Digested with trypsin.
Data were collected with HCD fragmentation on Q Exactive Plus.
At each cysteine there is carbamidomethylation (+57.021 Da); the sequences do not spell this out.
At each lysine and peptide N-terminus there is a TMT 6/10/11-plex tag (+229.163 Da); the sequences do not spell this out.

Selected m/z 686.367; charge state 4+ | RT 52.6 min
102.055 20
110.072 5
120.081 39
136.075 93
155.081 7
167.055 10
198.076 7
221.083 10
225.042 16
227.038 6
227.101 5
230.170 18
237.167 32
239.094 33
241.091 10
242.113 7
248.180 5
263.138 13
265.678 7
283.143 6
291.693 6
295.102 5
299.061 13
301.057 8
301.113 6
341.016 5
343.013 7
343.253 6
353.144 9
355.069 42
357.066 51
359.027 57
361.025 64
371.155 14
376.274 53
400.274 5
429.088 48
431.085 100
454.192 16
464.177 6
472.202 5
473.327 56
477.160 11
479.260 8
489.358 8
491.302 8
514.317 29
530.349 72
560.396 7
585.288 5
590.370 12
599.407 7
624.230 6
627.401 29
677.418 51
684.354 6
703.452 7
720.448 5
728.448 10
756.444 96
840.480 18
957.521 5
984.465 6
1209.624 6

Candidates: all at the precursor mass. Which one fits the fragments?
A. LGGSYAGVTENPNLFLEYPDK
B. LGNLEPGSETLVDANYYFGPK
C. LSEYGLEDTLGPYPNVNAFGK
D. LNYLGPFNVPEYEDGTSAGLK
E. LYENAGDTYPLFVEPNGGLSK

B (LGNLEPGSETLVDANYYFGPK). Matched b and y ions stand at 4 for A, 12 for B, 2 for C, 3 for D and 2 for E.

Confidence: confident, 99%
Ion assignments: 376.274 = y(1), 473.327 = y(2), 237.167 = y(2)²⁺, 530.349 = y(3), 265.678 = y(3)²⁺, 677.418 = y(4), 840.480 = y(5), 343.253 = b(1), 400.274 = b(2), 514.317 = b(3), 627.401 = b(4), 756.444 = b(5), 1209.624 = b(10)-H2O, 599.407 = a(4), 728.448 = a(5), 155.081 = int PG, 227.101 = int EP, 242.113 = int PGS, 301.113 = int DAN, 371.155 = int EPGS, 464.177 = int DANY, 472.202 = int PGSET, 585.288 = int PGSETL, 102.055 = imm E, 120.081 = imm F, 136.075 = imm Y, 230.170 = cleaved tag